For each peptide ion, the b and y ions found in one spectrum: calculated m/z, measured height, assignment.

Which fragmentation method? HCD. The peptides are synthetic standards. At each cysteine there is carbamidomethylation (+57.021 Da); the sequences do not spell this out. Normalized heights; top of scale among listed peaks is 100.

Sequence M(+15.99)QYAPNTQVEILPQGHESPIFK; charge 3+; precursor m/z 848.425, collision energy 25
1) 147.113=2.98 y1+
2) 276.101=31.35 b2+
3) 294.181=4.48 y2+
4) 439.165=32.84 b3+
5) 504.318=4.48 y4+
6) 510.202=26.86 b4+
7) 570.296=22.39 y10++
8) 626.838=5.97 y11++
9) 721.297=1.49 b6+
10) 747.901=2.98 y13++
11) 797.435=2.98 y14++
12) 857.452=1.49 y7+
13) 861.465=1.49 y15++
14) 911.989=2.98 y16++
15) 914.473=2.98 y8+
16) 950.404=2.98 b8+
17) 969.010=1.49 y17++
18) 1017.536=100.00 y18++
19) 1020.478=1.49 b18++
20) 1042.532=1.49 y9+
21) 1053.055=40.31 y19++
22) 1134.587=35.82 y20++
23) 1139.584=43.29 y10+
24) 1178.515=5.97 b10+
25) 1198.616=2.98 y21++
26) 1252.668=10.45 y11+
27) 1291.599=2.98 b11+
28) 1365.753=2.98 y12+
29) 1494.795=4.48 y13+
30) 1593.864=2.98 y14+

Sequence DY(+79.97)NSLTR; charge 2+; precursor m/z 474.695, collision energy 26
1) 175.119=23.00 y1+
2) 276.167=58.01 y2+
3) 359.064=54.00 b2+
4) 389.251=30.00 y3+
5) 417.181=1.00 y6++
6) 473.107=21.00 b3+
7) 476.283=58.01 y4+
8) 560.139=13.00 b4+
9) 590.326=100.00 y5+
10) 673.223=2.00 b5+
11) 774.271=2.00 b6+
12) 833.355=6.00 y6+

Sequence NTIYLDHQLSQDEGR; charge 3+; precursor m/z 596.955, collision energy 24
1) 216.098=22.64 b2+
2) 329.182=7.55 b3+
3) 361.183=1.89 y3+
4) 476.210=5.66 y4+
5) 535.255=7.55 y9++
6) 592.768=11.32 y10++
7) 604.269=5.66 y5+
8) 649.310=16.98 y11++
9) 691.301=9.44 y6+
10) 730.842=100.00 y12++
11) 787.384=75.49 y13++
12) 804.385=5.66 y7+
13) 837.908=5.66 y14++
14) 932.443=3.78 y8+

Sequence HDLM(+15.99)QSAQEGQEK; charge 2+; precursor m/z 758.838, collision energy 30
1) 147.113=14.00 y1+
2) 253.093=100.00 b2+
3) 276.155=18.01 y2+
4) 366.177=25.00 b3+
5) 461.235=30.00 y4+
6) 513.213=16.00 b4+
7) 557.235=4.00 b10++
8) 590.278=21.00 y5+
9) 641.271=18.99 b5+
10) 685.786=6.00 b12++
11) 718.337=33.01 y6+
12) 728.303=11.00 b6+
13) 789.374=18.99 y7+
14) 799.340=12.00 b7+
15) 876.406=32.01 y8+
16) 927.399=18.99 b8+
17) 1004.464=18.01 y9+
18) 1056.442=18.01 b9+
19) 1113.463=11.00 b10+
20) 1151.500=17.00 y10+
21) 1241.521=16.00 b11+
22) 1264.584=28.00 y11+
23) 1370.564=6.00 b12+
24) 1379.611=23.00 y12+

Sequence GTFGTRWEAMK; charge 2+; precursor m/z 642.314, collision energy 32
1) 147.113=100.00 y1+
2) 159.076=16.00 b2+
3) 278.153=52.98 y2+
4) 306.145=1.00 b3+
5) 349.190=37.01 y3+
6) 363.166=3.00 b4+
7) 410.710=3.00 y6++
8) 461.234=2.00 y7++
9) 468.222=4.00 b8++
10) 478.233=6.00 y4+
11) 489.745=11.00 y8++
12) 503.741=6.00 b9++
13) 563.279=37.99 y9++
14) 613.803=12.00 y10++
15) 620.315=18.99 b6+
16) 664.312=6.00 y5+
17) 806.394=6.00 b7+
18) 820.413=7.00 y6+
19) 921.461=6.00 y7+
20) 935.437=60.99 b8+
21) 978.483=50.98 y8+
22) 1006.474=79.98 b9+
23) 1125.551=18.01 y9+
24) 1137.515=49.00 b10+

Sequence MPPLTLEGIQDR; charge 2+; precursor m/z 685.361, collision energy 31
1) 175.119=5.00 y1+
2) 229.101=12.00 b2+
3) 326.153=8.00 b3+
4) 418.204=2.00 y3+
5) 439.237=4.00 b4+
6) 531.289=1.00 y4+
7) 540.285=2.00 b5+
8) 571.314=14.00 y10++
9) 588.310=11.00 y5+
10) 619.841=100.00 y11++
11) 653.369=1.00 b6+
12) 717.353=9.00 y6+
13) 830.437=8.00 y7+
14) 931.484=15.00 y8+
15) 1044.568=5.00 y9+
16) 1141.621=54.00 y10+
17) 1238.674=3.00 y11+

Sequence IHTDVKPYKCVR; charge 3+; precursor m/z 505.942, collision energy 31
1) 175.119=6.12 y1+
2) 251.150=57.15 b2+
3) 281.660=1.02 y4++
4) 352.198=4.08 b3+
5) 396.224=1.02 b7++
6) 411.718=46.94 y6++
7) 434.218=9.19 y3+
8) 467.225=10.20 b4+
9) 475.766=13.27 y7++
10) 525.300=26.53 y8++
11) 562.313=17.35 y4+
12) 566.293=8.17 b5+
13) 582.813=11.22 y9++
14) 633.337=100.00 y10++
15) 671.353=8.17 b11++
16) 701.867=13.27 y11++
17) 725.376=13.27 y5+
18) 822.429=78.57 y6+
19) 950.524=3.06 y7+
20) 1049.592=2.04 y8+

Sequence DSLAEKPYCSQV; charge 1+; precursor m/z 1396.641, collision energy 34
1) 203.066=10.00 b2+
2) 246.145=11.00 y2+
3) 316.150=60.01 b3+
4) 333.177=4.00 y3+
5) 387.187=73.00 b4+
6) 493.208=18.01 y4+
7) 516.230=34.01 b5+
8) 644.325=11.00 b6+
9) 656.271=4.00 y5+
10) 741.378=11.00 b7+
11) 753.324=100.00 y6+
12) 881.419=32.01 y7+
13) 904.441=8.00 b8+
14) 1010.461=5.00 y8+
15) 1151.504=3.00 b10+

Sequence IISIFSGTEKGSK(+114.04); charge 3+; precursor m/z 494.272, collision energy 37
1) 227.175=31.01 b2+
2) 261.156=11.00 y1+
3) 314.207=12.00 b3+
4) 348.188=9.00 y2+
5) 405.209=3.00 y3+
6) 527.762=8.00 y9++
7) 533.304=54.00 y4+
8) 662.347=24.00 y5+
9) 763.394=20.00 y6+
10) 820.416=60.99 y7+
11) 907.448=100.00 y8+
12) 1054.516=79.98 y9+
13) 1167.600=4.00 y10+

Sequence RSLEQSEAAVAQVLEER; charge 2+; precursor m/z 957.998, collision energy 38
1) 175.119=94.14 y1+
2) 304.162=100.00 y2+
3) 433.204=11.77 y3+
4) 451.222=29.42 b8++
5) 486.267=41.19 b4+
6) 486.741=35.30 b9++
7) 536.275=23.54 b10++
8) 546.288=17.65 y4+
9) 571.794=17.65 b11++
10) 614.326=11.77 b5+
11) 645.357=11.77 y5+
12) 685.357=5.88 b13++
13) 773.415=5.88 y6+
14) 830.400=29.42 b7+
15) 844.452=23.54 y7+
16) 901.437=17.65 b8+
17) 943.521=29.42 y8+
18) 972.474=58.84 b9+
19) 1014.558=17.65 y9+
20) 1071.543=29.42 b10+
21) 1085.595=41.19 y10+
22) 1142.580=23.54 b11+
23) 1214.638=17.65 y11+
24) 1270.639=29.42 b12+
25) 1301.670=17.65 y12+
26) 1369.707=11.77 b13+
27) 1429.728=17.65 y13+
28) 1611.834=11.77 b15+

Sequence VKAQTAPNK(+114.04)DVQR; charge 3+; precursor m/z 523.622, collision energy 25
1) 175.119=9.00 y1+
2) 228.171=17.00 b2+
3) 264.661=1.00 b5++
4) 299.208=3.00 b3+
5) 300.179=3.00 b6++
6) 303.178=10.00 y2+
7) 348.706=1.00 b7++
8) 380.209=12.00 y5++
9) 402.246=16.00 y3+
10) 405.727=1.00 b8++
11) 427.266=4.00 b4+
12) 437.230=1.00 y6++
13) 485.757=100.00 y7++
14) 517.273=40.99 y4+
15) 521.275=18.01 y8++
16) 526.796=15.00 b9++
17) 528.314=7.00 b5+
18) 571.799=13.00 y9++
19) 584.309=7.00 b10++
20) 599.351=31.01 b6+
21) 633.844=3.00 b11++
22) 635.829=5.00 y10++
23) 671.347=60.99 y11++
24) 697.873=3.00 b12++
25) 735.395=11.00 y12++
26) 759.411=6.00 y5+
27) 810.447=4.00 b8+
28) 873.454=5.00 y6+
29) 970.506=17.00 y7+
30) 1041.544=3.00 y8+
31) 1142.591=3.00 y9+

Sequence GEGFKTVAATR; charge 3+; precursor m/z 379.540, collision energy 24
1) 174.106=2.00 y3++
2) 175.119=10.00 y1+
3) 187.071=37.99 b2+
4) 209.624=5.00 y4++
5) 244.093=3.00 b3+
6) 276.167=20.00 y2+
7) 347.204=56.01 y3+
8) 373.730=27.00 y7++
9) 391.161=3.00 b4+
10) 418.241=100.00 y4+
11) 447.264=4.00 y8++
12) 475.775=85.01 y9++
13) 517.309=33.01 y5+
14) 519.256=5.00 b5+
15) 618.357=62.99 y6+
16) 620.304=18.99 b6+
17) 719.372=9.00 b7+
18) 746.452=12.00 y7+
19) 790.409=2.00 b8+

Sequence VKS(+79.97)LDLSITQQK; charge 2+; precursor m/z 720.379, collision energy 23
1) 147.113=17.00 y1+
2) 228.171=100.00 b2+
3) 275.171=16.00 y2+
4) 395.169=10.00 b3+
5) 403.230=18.99 y3+
6) 504.278=70.02 y4+
7) 617.362=26.00 y5+
8) 623.280=42.99 b5+
9) 647.326=8.00 b11++
10) 670.845=49.00 y11++
11) 704.394=87.99 y6+
12) 736.364=33.01 b6+
13) 817.478=64.01 y7+
14) 823.396=10.00 b7+
15) 932.505=54.00 y8+
16) 936.480=26.00 b8+
17) 1037.528=5.00 b9+
18) 1045.589=33.01 y9+
19) 1165.586=11.00 b10+
20) 1212.587=75.00 y10+
21) 1293.645=13.00 b11+